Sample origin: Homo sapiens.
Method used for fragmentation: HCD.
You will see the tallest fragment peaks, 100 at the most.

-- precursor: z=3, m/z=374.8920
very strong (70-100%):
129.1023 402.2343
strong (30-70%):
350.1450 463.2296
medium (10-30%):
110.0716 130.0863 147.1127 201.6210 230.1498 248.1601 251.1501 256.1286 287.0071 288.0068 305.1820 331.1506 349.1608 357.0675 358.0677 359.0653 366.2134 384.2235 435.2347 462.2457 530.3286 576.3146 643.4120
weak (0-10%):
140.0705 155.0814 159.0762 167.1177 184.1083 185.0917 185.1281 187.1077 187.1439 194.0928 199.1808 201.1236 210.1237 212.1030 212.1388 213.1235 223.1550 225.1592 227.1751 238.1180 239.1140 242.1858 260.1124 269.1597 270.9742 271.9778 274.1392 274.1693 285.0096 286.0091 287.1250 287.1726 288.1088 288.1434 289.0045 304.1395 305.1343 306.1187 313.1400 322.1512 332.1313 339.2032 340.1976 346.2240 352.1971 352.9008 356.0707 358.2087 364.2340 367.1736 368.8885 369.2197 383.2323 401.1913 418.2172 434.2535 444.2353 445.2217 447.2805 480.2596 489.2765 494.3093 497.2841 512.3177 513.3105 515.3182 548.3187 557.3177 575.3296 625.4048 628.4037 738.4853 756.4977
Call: QTHLIKPGTK 99%
Calculated mass: 1121.6557 Da | Mass error: -1.4 ppm | Matched intensity: 69% | Protein match: Aurora kinase A- and ninein-interacting protein (AUNIP, Q9H7T9) | Organism: Homo sapiens | Measured neutral mass: 1121.654 Da
Annotated peaks: 110.0716 (imm. H); 129.1023 (y1-18); 130.0863 (y1-17); 147.1127 (y1); 155.0814 (internal PG); 159.0762 (internal GT); 199.1808 (internal LI-28); 201.6210 (y4^2+); 212.1030 (b2-18); 223.1550 (internal HL-28); 227.1751 (internal LI); 230.1498 (y2-18); 238.1180 (internal PGT-18); 239.1140 (internal TH); 242.1858 (internal IK); 248.1601 (y2); 251.1501 (internal HL); 256.1286 (internal PGT); 287.1726 (y3-18); 305.1820 (y3); 349.1608 (b3-18); 350.1450 (b3-17); 352.1971 (internal THL); 364.2340 (internal HLI); 367.1736 (b3); 368.8885 (precursor-18^3+); 369.2197 (precursor-17^3+); 384.2235 (y4-18); 402.2343 (y4); 447.2805 (y8^2+); 462.2457 (b4-18); 463.2296 (b4-17); 480.2596 (b4); 512.3177 (y5-18); 530.3286 (y5); 575.3296 (b5-18); 576.3146 (b5-17); 625.4048 (y6-18); 643.4120 (y6); 738.4853 (y7-18); 756.4977 (y7)